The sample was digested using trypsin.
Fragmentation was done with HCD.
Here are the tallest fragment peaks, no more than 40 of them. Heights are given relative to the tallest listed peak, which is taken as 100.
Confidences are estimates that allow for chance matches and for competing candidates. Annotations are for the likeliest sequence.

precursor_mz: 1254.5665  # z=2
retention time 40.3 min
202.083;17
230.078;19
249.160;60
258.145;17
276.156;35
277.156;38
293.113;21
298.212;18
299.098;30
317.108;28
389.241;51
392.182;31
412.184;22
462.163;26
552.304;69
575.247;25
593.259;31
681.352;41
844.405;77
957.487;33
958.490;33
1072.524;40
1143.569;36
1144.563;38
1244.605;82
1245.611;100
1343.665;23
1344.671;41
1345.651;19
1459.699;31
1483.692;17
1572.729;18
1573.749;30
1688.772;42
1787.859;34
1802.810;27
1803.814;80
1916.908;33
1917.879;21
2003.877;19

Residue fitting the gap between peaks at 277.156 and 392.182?
It works out to 115.026, which fits aspartate (D) (residue mass 115.027).

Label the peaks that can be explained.
276.156 is y2 +EK | 389.241 is y3 +L | 552.304 is y4 +Y | 681.352 is y5 +E | 844.405 is y6 +Y | 957.487 is y7 +I | 1072.524 is y8 +D | 1143.569 is y9 +A | 1244.605 is y10 +T | 1343.665 is y11 +V | 1572.729 is y13 +ND | 1802.810 is y15 +DD | 277.156 is b2 +IY | 392.182 is b3 +D | 593.259 is b5 +NS | 258.145 is y2-H2O | 575.247 is b5-H2O | 249.160 is a2 | 202.083 is int. NS | 230.078 is int. DN | 293.113 is int. YE | 299.098 is int. DNS-H2O | 317.108 is int. DNS | 958.490 is y7 isotope | 1144.563 is y9 isotope | 1245.611 is y10 isotope

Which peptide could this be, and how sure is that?
IYDNSLDDNDVTADIYEYLEK
ID confidence: 99%

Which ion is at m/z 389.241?
m/z 389.241 corresponds to y3, i.e. the last 3 residues (LEK), charge 1+.

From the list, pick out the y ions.
y2, y3, y4, y5, y6, y7, y8, y9, y10, y11, y13 and y15.